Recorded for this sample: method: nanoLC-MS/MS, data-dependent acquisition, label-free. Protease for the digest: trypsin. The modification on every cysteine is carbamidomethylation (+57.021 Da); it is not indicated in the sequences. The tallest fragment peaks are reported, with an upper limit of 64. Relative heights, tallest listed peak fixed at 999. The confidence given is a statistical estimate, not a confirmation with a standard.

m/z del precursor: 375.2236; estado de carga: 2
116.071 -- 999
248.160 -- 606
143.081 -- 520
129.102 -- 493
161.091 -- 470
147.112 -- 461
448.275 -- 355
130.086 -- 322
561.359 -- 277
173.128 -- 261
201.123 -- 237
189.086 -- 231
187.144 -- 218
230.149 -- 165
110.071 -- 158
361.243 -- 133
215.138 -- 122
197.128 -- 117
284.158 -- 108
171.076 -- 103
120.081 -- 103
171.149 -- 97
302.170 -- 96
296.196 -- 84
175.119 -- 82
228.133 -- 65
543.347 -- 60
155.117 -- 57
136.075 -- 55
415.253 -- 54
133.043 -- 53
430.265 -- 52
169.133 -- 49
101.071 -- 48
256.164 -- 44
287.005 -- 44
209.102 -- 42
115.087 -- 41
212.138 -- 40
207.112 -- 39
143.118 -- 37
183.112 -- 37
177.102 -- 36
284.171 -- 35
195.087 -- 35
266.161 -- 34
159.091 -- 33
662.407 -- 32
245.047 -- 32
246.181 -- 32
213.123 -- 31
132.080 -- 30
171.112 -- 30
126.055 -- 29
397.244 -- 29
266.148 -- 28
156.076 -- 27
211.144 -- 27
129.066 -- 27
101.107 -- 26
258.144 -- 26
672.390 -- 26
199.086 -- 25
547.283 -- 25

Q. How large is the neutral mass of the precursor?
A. Neutral mass = 2 × (m/z − 1.00728) = 748.433 Da.

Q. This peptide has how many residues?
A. 7 residues long.

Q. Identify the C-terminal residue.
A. Lysine, K.

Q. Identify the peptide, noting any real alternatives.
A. STLSLTK - 99%

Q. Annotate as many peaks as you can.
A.
m/z 248.160: y2+
m/z 129.102: y1-H2O+
m/z 161.091: a2+
m/z 147.112: y1+
m/z 448.275: y4+
m/z 130.086: y1-NH3+
m/z 561.359: y5+
m/z 173.128: int(LS-CO)
m/z 201.123: int(LS)
m/z 189.086: b2+
m/z 187.144: int(TL-CO)
m/z 230.149: y2-H2O+
m/z 361.243: y3+
m/z 215.138: int(TL)
m/z 197.128: int(TL-H2O)
m/z 284.158: b3-H2O+
m/z 171.076: b2-H2O+
m/z 302.170: b3+
m/z 543.347: y5-H2O+
m/z 415.253: int(TLSL)
m/z 430.265: y4-H2O+
m/z 183.112: int(LS-H2O)
m/z 662.407: y6+
m/z 101.107: imm K

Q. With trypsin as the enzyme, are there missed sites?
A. Zero.